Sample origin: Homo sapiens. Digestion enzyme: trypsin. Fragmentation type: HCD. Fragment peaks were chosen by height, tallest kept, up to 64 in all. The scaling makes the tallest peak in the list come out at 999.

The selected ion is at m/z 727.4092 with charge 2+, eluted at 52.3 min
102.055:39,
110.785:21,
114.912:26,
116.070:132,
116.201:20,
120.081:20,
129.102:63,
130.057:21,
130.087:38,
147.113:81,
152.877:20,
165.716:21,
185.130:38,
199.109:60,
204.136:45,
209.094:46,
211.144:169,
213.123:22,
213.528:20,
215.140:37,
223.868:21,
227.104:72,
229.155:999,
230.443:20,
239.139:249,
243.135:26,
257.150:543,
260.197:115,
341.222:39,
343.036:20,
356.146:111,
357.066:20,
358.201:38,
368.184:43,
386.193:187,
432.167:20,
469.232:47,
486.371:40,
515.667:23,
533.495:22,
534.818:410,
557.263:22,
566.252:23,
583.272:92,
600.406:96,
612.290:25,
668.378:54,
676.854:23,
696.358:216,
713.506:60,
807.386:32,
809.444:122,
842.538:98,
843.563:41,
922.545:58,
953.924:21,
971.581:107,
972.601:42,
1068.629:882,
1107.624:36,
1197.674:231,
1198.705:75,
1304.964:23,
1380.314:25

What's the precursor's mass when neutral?
1452.804 Da [(m/z − 1.00728) × 2].

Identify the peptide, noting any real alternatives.
[+42.0106]-TLEPEELNLILK
How sure: 99%

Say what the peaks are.
y1 +K (147.11); y2 +L (260.20); y4 +LI (486.37); y5 +N (600.41); y7 +EL (842.54); y8 +E (971.58); y9 +P (1068.63); y9++ (534.82); y10 +E (1197.67); b2 +[+42.0106]-TL (257.15); b3 +E (386.19); b5 +PE (612.29); y1-H2O (129.10); y1-NH3 (130.09); b2-H2O (239.14); b3-H2O (368.18); a1 (116.07); a2 (229.16); a3 (358.20); internal-EP-CO (199.11); internal-EP-H2O (209.09); internal-LE-CO (215.14); internal-EP (227.10); internal-LE (243.14); internal-EPE (356.15); internal-LEPE (469.23); internal-PEELN (583.27); internal-PEELNL (696.36); immonium E (102.06)

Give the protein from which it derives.
Sulfotransferase 2A1 (SULT2A1, Q06520), residues 205 to 216.

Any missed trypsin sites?
Count: 0.

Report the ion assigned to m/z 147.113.
m/z 147.113 is assigned as y1, that is, the last residue (K), charge 1+.